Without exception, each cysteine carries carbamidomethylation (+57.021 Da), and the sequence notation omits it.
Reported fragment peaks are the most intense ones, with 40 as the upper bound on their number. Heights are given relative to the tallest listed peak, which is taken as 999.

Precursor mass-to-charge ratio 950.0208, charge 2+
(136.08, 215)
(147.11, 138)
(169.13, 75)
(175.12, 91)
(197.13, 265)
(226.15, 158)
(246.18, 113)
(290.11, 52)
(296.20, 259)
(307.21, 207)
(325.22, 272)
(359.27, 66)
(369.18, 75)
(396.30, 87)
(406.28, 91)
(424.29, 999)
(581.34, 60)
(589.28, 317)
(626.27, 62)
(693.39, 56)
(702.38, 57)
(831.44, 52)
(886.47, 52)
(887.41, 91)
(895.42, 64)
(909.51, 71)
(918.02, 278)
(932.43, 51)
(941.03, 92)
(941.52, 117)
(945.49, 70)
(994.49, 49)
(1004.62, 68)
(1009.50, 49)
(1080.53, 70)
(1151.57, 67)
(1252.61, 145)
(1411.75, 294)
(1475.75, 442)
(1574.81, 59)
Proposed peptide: KPVVPGDVLVM(ox)EMELVK 0.50; alternatively KPVVPGDVLVMEM(ox)ELVK 0.45
Same sequence; the site is what is uncertain.
Protein match: Beta-hydroxyacyl-ACP dehydratase (Esi_0309_0028, D7FWP0) | Measured neutral mass: 1898.027 Da
Annotated peaks (first sequence): 147.11 [y1], 169.13 [PV-CO internal], 197.13 [PV internal], 226.15 [b2], 246.18 [y2], 296.20 [PVV internal], 307.21 [b3-H2O], 325.22 [b3], 359.27 [y3], 369.18 [VPGD internal], 396.30 [a4], 406.28 [b4-H2O], 424.29 [b4], 693.39 [b7], 895.42 [y7], 918.02 [precursor-CH4SO^2], 941.03 [precursor-H2O^2], 941.52 [precursor-H2O^2 iso1], 994.49 [y8], 1004.62 [b10], 1411.75 [b13], 1475.75 [y13], 1574.81 [y14]

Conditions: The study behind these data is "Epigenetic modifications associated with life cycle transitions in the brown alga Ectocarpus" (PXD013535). The specimen is from Ectocarpus siliculosus. Sample details: strain: Ec32; material: histones from isolated nuclei; extract: acid-extracted histones, SDS-PAGE gel band, protease digest. Proteins were cut into peptides with trypsin. Instrument: Q Exactive HF-X; fragmentation: HCD.